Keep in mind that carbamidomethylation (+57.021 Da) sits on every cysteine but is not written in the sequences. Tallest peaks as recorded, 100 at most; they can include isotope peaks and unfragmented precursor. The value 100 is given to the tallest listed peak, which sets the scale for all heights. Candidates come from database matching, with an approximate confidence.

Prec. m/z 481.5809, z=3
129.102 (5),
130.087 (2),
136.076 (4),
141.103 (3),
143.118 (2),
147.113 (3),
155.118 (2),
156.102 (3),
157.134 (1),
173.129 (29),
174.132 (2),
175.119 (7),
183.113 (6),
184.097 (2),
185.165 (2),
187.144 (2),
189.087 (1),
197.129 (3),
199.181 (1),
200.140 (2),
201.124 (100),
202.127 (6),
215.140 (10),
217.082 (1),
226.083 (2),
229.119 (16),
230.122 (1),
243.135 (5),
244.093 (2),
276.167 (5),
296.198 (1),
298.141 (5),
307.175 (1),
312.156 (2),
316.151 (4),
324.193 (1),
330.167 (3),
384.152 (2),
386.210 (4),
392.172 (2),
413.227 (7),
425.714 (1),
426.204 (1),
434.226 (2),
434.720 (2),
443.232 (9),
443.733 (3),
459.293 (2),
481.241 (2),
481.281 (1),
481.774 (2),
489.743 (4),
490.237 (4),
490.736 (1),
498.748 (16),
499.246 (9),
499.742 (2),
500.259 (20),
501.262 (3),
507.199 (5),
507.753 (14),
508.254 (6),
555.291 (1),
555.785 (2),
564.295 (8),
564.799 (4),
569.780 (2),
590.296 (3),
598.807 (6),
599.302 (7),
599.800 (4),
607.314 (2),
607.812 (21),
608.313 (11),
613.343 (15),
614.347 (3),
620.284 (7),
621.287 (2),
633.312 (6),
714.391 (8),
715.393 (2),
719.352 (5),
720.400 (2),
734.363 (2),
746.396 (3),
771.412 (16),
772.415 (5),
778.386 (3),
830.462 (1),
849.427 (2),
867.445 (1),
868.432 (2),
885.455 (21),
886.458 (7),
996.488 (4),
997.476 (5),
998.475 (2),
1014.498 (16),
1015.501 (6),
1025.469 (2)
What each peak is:
- 175.119: y1+ +R
- 276.167: y2+ +T
- 413.227: y3+ +H
- 500.259: y4+ +S
- 613.343: y5+ +L
- 307.175: y5++
- 714.391: y6+ +T
- 771.412: y7+ +G
- 386.210: y7++
- 885.455: y8+ +N
- 443.232: y8++
- 1014.498: y9+ +E
- 507.753: y9++
- 564.295: y10++ +L
- 607.812: y11++ +S
- 229.119: b2+ +DL
- 316.151: b3+ +S
- 867.445: y8-H2O+
- 868.432: y8-NH3+
- 434.226: y8-H2O++
- 434.720: y8-NH3++
- 996.488: y9-H2O+
- 997.476: y9-NH3+
- 498.748: y9-H2O++
- 555.291: y10-H2O++
- 555.785: y10-NH3++
- 598.807: y11-H2O++
- 599.302: y11-NH3++
- 298.141: b3-H2O+
- 201.124: a2+
- 187.144: internal-TL-CO
- 197.129: internal-TL-H2O
- 215.140: internal-TL
- 226.083: internal-EN-H2O
- 243.135: internal-LE
- 244.093: internal-EN
- 312.156: internal-SLE-H2O
- 330.167: internal-SLE
- 202.127: a2+ isotope
- 230.122: b2+ isotope
- 443.733: y8++ isotope
- 499.246: y9-H2O++ isotope
- 501.262: y4+ isotope
- 508.254: y9++ isotope
- 564.799: y10++ isotope
- 599.800: y11-NH3++ isotope
- 608.313: y11++ isotope
- 614.347: y5+ isotope
- 715.393: y6+ isotope
- 772.415: y7+ isotope
- 886.458: y8+ isotope
- 998.475: y9-NH3+ isotope
- 1015.501: y9+ isotope
Top candidate: DLSLENGTLSHTR, probability 99%
PTMs: none
Intensity explained: 76%
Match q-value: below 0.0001
Measured neutral mass: 1441.721 Da
Residues the ladder does not order: D1-L2

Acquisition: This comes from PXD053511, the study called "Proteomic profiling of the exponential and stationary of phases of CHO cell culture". The sample was obtained from Cricetulus griseus. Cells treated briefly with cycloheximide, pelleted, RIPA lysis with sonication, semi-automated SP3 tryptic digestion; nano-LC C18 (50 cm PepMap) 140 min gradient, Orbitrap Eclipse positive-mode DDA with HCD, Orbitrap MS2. Sample details: strain: CHO-K1GS (non-antibody producing); material: cell pellet; medium: CD FortiCHO with 4 mM L-glutamine; treatment: cycloheximide before harvest; dose: 100 µg/ml for 5 min; time: 96 h (exponential phase). Proteolytic enzyme: trypsin. These are HCD spectra acquired on Orbitrap Eclipse.